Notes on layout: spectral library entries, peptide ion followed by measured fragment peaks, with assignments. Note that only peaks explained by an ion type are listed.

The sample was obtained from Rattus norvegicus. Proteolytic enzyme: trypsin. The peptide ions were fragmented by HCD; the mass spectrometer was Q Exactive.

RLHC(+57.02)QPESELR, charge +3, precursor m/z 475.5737
157.110	5	y(1)-H2O
158.092	12	y(1)-NH3
175.120	42	y(1)
204.131	11	b(3) 2+
242.196	6	a(2)
253.164	4	b(2)-NH3
270.192	13	b(2)
271.175	5	y(2)-NH3
284.144	4	b(4) 2+
288.202	41	y(2)
330.168	6	internal SEL
348.174	10	b(5) 2+
365.691	8	y(6) 2+
379.256	10	a(3)
389.241	7	b(3)-H2O
407.250	55	b(3)
504.277	37	y(4)
539.285	7	a(4)
567.281	25	b(4)
615.308	6	y(5)-H2O
633.316	25	y(5)
695.337	24	b(5)
730.372	100	y(6)
841.398	11	y(7)-NH3
Confidence: 99%

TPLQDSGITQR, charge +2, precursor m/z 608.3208
171.113	43	a(2)
175.119	17	y(1)
181.097	4	b(2)-H2O
183.149	42	internal PL-CO
187.145	4	internal IT-CO
199.108	41	b(2)
211.144	19	internal PL
215.139	9	internal IT
242.151	8	internal LQ
244.093	10	internal QD
258.145	5	internal SGI
294.181	17	b(3)-H2O
303.178	4	y(2)
312.191	20	b(3)
339.203	18	internal PLQ
387.195	6	y(3)-NH3
404.225	18	y(3)
440.250	10	b(4)
444.208	5	internal LQDS
454.229	12	internal PLQD
517.306	4	y(4)
555.275	6	b(5)
557.796	26	y(10) 2+
574.334	18	y(5)
661.362	58	y(6)
776.387	88	y(7)
886.432	6	y(8)-H2O
887.423	21	y(8)-NH3
904.446	100	y(8)
1017.532	61	y(9)
1114.575	8	y(10)
Confidence: 99%

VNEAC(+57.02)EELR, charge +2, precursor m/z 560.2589
158.092	7	y(1)-NH3
175.119	51	y(1)
186.124	13	a(2)
197.092	28	b(2)-NH3
201.087	4	internal EA
214.119	66	b(2)
216.098	18	internal NE-CO
226.082	13	internal NE-H2O
244.093	29	internal NE
288.204	8	y(2)
297.120	4	internal NEA-H2O
315.130	15	internal NEA
315.167	4	a(3)
326.134	22	b(3)-NH3
343.161	20	b(3)
386.203	7	a(4)
397.170	11	b(4)-NH3
414.199	8	b(4)
706.318	100	y(5)
777.356	88	y(6)
888.388	10	y(7)-H2O
906.397	73	y(7)
1003.418	8	y(8)-NH3
1020.440	24	y(8)
Confidence: 99%